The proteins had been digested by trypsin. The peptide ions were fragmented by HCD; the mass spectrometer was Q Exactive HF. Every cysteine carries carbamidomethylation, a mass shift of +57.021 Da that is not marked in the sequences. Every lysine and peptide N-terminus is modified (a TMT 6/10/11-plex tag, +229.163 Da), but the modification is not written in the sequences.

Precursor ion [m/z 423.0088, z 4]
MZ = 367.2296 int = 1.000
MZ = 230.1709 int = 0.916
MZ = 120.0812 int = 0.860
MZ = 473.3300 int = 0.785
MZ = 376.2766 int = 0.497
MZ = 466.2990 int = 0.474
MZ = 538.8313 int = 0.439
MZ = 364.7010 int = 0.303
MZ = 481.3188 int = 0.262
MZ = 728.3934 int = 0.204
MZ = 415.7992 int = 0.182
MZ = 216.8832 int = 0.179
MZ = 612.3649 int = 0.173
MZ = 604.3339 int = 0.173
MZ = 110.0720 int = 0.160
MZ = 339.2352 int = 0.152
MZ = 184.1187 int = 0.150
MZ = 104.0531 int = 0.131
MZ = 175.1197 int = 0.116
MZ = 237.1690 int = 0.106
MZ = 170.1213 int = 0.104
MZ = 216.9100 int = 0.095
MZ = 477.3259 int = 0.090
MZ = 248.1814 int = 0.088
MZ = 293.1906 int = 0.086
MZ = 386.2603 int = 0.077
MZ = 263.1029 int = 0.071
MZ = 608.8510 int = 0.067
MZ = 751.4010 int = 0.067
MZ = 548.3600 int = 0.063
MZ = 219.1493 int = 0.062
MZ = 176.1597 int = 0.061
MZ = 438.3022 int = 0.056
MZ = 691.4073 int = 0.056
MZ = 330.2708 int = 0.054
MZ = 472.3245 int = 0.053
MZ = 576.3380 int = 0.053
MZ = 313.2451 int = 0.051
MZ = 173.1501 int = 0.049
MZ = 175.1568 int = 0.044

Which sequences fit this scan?
HVFDMKPK
Conf.: 99%
Next best: none

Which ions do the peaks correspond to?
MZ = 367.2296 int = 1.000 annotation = b1
MZ = 230.1709 int = 0.916 annotation = intact tag
MZ = 120.0812 int = 0.860 annotation = Imm-F
MZ = 473.3300 int = 0.785 annotation = y2
MZ = 376.2766 int = 0.497 annotation = y1
MZ = 466.2990 int = 0.474 annotation = b2
MZ = 538.8313 int = 0.439 annotation = y5²⁺
MZ = 364.7010 int = 0.303 annotation = b4²⁺
MZ = 481.3188 int = 0.262 annotation = y4²⁺
MZ = 728.3934 int = 0.204 annotation = b4
MZ = 415.7992 int = 0.182 annotation = y3²⁺
MZ = 216.8832 int = 0.179 annotation = n/a
MZ = 612.3649 int = 0.173 annotation = y6²⁺
MZ = 604.3339 int = 0.173 annotation = internal DMK
MZ = 110.0720 int = 0.160 annotation = Imm-H
MZ = 339.2352 int = 0.152 annotation = a1
MZ = 184.1187 int = 0.150 annotation = b1²⁺
MZ = 104.0531 int = 0.131 annotation = Imm-M
MZ = 175.1197 int = 0.116 annotation = n/a
MZ = 237.1690 int = 0.106 annotation = y2²⁺
MZ = 170.1213 int = 0.104 annotation = n/a
MZ = 216.9100 int = 0.095 annotation = n/a
MZ = 477.3259 int = 0.090 annotation = n/a
MZ = 248.1814 int = 0.088 annotation = n/a
MZ = 293.1906 int = 0.086 annotation = n/a
MZ = 386.2603 int = 0.077 annotation = n/a
MZ = 263.1029 int = 0.071 annotation = internal FD
MZ = 608.8510 int = 0.067 annotation = b6²⁺
MZ = 751.4010 int = 0.067 annotation = internal FDMK
MZ = 548.3600 int = 0.063 annotation = n/a
MZ = 219.1493 int = 0.062 annotation = n/a
MZ = 176.1597 int = 0.061 annotation = n/a
MZ = 438.3022 int = 0.056 annotation = a2
MZ = 691.4073 int = 0.056 annotation = n/a
MZ = 330.2708 int = 0.054 annotation = n/a
MZ = 472.3245 int = 0.053 annotation = n/a
MZ = 576.3380 int = 0.053 annotation = n/a
MZ = 313.2451 int = 0.051 annotation = n/a
MZ = 173.1501 int = 0.049 annotation = n/a
MZ = 175.1568 int = 0.044 annotation = n/a

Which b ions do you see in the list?
b1, b2, b4 and b6.